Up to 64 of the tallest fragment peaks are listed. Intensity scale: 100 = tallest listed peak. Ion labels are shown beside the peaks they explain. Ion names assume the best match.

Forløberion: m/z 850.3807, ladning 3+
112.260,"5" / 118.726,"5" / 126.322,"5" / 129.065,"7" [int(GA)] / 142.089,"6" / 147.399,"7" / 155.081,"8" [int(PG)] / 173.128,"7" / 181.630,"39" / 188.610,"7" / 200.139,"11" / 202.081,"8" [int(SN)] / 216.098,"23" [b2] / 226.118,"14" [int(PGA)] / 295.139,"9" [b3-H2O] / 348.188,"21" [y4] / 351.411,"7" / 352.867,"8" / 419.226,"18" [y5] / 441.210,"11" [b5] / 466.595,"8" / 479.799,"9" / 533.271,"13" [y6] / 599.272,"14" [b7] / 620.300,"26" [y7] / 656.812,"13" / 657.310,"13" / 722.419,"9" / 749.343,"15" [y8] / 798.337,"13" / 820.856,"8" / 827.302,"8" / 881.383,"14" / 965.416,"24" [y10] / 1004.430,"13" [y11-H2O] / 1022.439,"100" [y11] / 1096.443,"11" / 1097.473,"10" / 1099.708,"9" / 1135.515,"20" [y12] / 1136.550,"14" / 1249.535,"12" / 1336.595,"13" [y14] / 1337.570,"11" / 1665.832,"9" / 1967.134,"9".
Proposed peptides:
1. TNPGASAGGNGETVSNIGDTESNAGGSK, 90%
PTMs: none
Elemental formula: C99H161N33O46
Calculated monoisotopic mass: 2548.1273 Da
Error: -2.8 ppm
Share of listed intensity explained: 55%
Backbone bonds with an ion: 12 of 27
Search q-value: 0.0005
Residues whose order the peaks leave open: T1-N2, P3-A5, S6-A7, G8-V14, S15-N16, D19-T20, G25-K28

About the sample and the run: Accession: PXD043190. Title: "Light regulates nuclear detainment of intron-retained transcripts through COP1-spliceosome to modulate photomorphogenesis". organism=Arabidopsis thaliana. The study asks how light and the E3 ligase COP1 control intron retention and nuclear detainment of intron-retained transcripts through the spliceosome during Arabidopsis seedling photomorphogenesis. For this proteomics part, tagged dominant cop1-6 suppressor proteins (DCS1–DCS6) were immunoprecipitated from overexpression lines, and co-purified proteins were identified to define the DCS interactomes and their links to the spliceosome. Recorded for this sample: genotype: DCS3 overexpression (HA tag); treatment: immunoprecipitation bait DCS3 (HA tag). Enzymatic digestion was performed using trypsin. Spectra were recorded on Orbitrap Fusion using HCD fragmentation.